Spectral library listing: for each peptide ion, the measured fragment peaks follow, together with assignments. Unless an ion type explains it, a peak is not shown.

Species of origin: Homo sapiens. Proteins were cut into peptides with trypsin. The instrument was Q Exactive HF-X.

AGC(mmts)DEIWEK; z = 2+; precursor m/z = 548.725
129.065[435] [b2] / 130.085[481] [y1-NH3] / 147.112[777] [y1] / 462.233[817] [y3] / 704.362[506] [y5] /
819.385[999] [y6] / 1025.412[758] [y8]
Certainty: very strong, 99%

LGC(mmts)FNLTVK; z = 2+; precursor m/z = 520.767
120.081[553] [Imm-F] / 129.103[204] [y1-H2O] / 130.086[390] [y1-NH3] / 147.113[520] [y1] / 171.112[640] [b2] /
246.183[309] [y2] / 262.118[325] [internal FN] / 347.228[530] [y3] / 460.308[290] [y4] / 574.355[473] [y5] /
721.417[269] [y6] / 870.413[311] [y7] / 927.450[999] [y8]
Certainty: very strong, 99%

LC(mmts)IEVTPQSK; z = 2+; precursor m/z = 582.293
147.113[68] [y1] / 201.124[70] [internal VT] / 215.139[227] [internal IE-CO] / 226.118[124] [internal PQ] / 234.144[125] [y2] /
235.093[999] [a2] / 243.133[390] [internal IE] / 263.088[849] [b2] / 362.206[82] [y3] / 392.129[133] [internal C(mmts)IE] /
459.256[994] [y4] / 560.303[502] [y5] / 659.371[692] [y6] / 770.402[136] [y7-H2O] / 788.414[713] [y7] /
901.497[584] [y8] / 1050.495[215] [y9]
Certainty: very strong, 99%

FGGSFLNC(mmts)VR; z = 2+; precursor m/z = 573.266
120.081[999] [Imm-F] / 175.120[178] [y1] / 177.102[118] [a2] / 205.098[165] [b2] / 261.157[89] [internal FL] /
423.185[93] [y3] / 537.226[242] [y4] / 650.311[374] [y5] / 797.378[272] [y6] / 884.400[96] [y7] /
941.430[268] [y8] / 980.442[102] [y9-H2O] / 998.446[528] [y9]
Certainty: very strong, 99%